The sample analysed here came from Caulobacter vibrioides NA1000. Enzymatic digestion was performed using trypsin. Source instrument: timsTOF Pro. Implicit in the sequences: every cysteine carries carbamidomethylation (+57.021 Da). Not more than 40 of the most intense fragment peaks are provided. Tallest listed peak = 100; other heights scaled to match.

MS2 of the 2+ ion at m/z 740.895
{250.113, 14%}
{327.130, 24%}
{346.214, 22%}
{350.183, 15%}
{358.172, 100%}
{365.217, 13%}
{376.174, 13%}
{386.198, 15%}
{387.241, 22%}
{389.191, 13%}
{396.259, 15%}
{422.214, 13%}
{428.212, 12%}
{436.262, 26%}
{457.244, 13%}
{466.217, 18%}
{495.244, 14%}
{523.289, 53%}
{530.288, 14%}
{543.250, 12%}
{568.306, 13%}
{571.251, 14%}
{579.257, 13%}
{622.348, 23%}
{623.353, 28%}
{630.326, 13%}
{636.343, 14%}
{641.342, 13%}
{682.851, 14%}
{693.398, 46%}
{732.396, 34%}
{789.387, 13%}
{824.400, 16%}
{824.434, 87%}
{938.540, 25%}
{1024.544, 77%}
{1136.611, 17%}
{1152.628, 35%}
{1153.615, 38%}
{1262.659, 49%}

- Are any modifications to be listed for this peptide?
  The answer is no.

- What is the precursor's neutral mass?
  First m/z − 1.00728, then × 2: 1479.775 Da.

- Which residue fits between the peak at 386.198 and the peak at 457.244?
  It works out to 71.046, which fits alanine (A) (residue mass 71.037).

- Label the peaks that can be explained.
  TQGA internal: 358.172
y3: 365.217
b4: 386.198
y4: 436.262
b5: 457.244
y5: 523.289
y6: 622.348
y14-17^2: 682.851
y7: 693.398
prec-17^2: 732.396
y8: 824.434
y10: 1024.544
y12: 1152.628
y13-18: 1262.659

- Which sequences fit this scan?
  * VTQGASLMAVSAFAK	0.99

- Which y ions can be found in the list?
  y3, y4, y5, y6, y7, y8, y10 and y12.

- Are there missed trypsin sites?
  Count: 0.

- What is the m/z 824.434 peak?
  The peak at m/z 824.434 belongs to y8, i.e. the last 8 residues (MAVSAFAK), charge 1+.

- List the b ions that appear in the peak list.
  b4 and b5.